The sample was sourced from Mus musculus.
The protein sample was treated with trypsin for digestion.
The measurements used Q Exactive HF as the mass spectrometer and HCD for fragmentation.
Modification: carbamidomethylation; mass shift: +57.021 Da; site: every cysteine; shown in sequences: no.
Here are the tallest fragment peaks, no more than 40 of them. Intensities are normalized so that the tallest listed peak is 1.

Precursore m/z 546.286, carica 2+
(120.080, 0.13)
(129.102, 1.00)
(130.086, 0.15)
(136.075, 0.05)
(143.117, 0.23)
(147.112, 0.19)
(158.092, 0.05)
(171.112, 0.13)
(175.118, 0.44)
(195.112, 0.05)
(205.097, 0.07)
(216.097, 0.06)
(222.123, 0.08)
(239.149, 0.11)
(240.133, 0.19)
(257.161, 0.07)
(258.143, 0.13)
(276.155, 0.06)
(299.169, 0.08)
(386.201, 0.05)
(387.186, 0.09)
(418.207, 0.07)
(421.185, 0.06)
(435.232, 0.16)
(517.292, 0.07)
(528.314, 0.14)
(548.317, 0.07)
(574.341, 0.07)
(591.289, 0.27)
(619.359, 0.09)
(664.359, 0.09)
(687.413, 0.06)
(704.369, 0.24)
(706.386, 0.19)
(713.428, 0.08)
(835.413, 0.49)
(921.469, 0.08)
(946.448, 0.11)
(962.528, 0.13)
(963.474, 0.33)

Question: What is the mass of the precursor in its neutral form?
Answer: 1090.557 Da, where the mass equals 2 times (m/z − 1.00728).

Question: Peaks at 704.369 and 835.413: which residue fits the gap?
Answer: A gap of 131.044 fits methionine (M), residue mass 131.040.

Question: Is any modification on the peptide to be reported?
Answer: No, there is none to report.

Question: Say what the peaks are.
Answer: 175.118 y1, 421.185 y3, 591.289 y5, 704.369 y6, 835.413 y7, 418.207 y7²⁺, 963.474 y8, 257.161 b2, 158.092 y1-NH3, 946.448 y8-NH3, 239.149 b2-H2O, 240.133 b2-NH3

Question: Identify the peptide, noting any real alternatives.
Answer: KQMLGIMDR (99%)

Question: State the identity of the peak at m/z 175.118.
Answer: mz=175.118; ion=y1; description=the last residue (R), charge 1+

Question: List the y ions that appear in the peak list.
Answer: y1, y3, y5, y6, y7 and y8.

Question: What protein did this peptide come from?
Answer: ATP-dependent RNA helicase DHX8 (Dhx8, A2A4P0), residues 1104 to 1112.

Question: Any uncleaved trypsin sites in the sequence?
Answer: Yes, 1; the enzyme did not cut after K1.